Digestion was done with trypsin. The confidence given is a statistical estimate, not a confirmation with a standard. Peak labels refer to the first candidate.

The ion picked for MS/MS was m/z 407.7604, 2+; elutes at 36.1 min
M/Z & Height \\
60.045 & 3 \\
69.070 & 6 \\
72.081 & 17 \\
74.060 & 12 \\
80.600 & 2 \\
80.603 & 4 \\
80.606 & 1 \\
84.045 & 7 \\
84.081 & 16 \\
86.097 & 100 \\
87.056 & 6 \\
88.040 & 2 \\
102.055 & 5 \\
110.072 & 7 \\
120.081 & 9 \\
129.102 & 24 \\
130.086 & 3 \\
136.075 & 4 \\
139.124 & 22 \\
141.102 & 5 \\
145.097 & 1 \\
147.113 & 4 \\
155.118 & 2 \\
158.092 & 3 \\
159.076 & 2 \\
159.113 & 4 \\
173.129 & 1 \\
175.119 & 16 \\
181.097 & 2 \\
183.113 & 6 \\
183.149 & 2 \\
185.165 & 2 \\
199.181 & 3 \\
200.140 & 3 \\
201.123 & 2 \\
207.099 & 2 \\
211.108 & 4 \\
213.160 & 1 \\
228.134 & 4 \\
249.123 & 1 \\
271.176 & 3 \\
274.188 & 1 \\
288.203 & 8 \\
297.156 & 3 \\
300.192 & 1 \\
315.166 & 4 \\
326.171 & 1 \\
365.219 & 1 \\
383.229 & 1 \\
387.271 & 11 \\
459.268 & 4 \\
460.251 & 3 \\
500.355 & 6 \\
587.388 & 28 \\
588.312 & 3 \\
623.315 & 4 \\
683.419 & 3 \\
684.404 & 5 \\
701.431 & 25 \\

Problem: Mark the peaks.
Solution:
L/I immonium 86.097
y5 587.388
y6 701.431
V immonium 72.081
y1 175.119
y3 387.271
y2 288.203
internal-SL-H2O 183.113
y4 500.355
N immonium 87.056
y6-NH3 684.404
b2 228.134
b2-NH3 211.108
b3 315.166
a2 200.140
y2-NH3 271.176
b3-H2O 297.156
y6-H2O 683.419
y1-NH3 158.092
S immonium 60.045
internal-LV-CO 185.165
internal-SL 201.123
internal-SLV 300.192
internal-LV 213.160
internal-SL-CO 173.129

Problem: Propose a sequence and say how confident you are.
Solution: INSLVIR, probable / INSIVLR, unlikely
The I/L forms fit the peaks equally well.

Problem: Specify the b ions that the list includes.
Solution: b2 and b3.

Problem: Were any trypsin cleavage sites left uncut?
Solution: None present.